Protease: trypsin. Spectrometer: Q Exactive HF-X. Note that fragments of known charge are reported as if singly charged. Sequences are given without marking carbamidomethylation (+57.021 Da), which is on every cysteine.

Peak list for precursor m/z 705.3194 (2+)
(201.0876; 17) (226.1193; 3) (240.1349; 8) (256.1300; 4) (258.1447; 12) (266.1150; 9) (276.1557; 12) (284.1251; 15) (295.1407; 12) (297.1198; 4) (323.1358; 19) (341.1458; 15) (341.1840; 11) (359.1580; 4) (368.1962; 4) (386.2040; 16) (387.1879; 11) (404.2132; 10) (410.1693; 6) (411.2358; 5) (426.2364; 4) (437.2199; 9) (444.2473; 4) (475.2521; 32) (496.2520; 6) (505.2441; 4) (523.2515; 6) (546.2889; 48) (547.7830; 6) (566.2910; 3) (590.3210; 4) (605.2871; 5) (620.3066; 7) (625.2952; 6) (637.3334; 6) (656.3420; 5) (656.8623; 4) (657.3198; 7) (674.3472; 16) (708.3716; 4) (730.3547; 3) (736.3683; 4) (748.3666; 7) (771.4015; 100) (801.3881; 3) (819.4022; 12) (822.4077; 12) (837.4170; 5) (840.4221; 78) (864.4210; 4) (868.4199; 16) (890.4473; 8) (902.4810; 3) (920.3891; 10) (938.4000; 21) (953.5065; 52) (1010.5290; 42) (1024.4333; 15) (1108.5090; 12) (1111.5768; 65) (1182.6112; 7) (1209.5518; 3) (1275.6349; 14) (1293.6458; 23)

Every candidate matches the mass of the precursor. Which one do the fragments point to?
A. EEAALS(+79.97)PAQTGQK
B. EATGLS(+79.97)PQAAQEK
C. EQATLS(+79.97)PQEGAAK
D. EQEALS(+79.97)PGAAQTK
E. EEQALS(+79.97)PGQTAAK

B fits best. Ion types: b and y; matched: 1 for A, 12 for B, 1 for C, 0 for D and 0 for E.

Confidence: near certain
Fragment annotation: 201.0876 (b2), 226.1193 (internal PQ), 258.1447 (y2-H2O), 276.1557 (y2), 284.1251 (b3-H2O), 341.1458 (b4-H2O), 359.1580 (b4), 368.1962 (internal PQAA), 386.2040 (y7^2+), 387.1879 (y3-NH3), 404.2132 (y3), 475.2521 (y4), 496.2520 (internal PQAAQ), 546.2889 (y5), 625.2952 (internal PQAAQE), 657.3198 (y6-NH3), 674.3472 (y6), 771.4015 (y7), 837.4170 (b9-H3PO4), 840.4221 (y8-H3PO4), 920.3891 (y8-H2O), 938.4000 (y8), 953.5065 (y9-H3PO4), 1010.5290 (y10-H3PO4), 1108.5090 (y10), 1111.5768 (y11-H3PO4), 1182.6112 (y12-H3PO4), 1209.5518 (y11)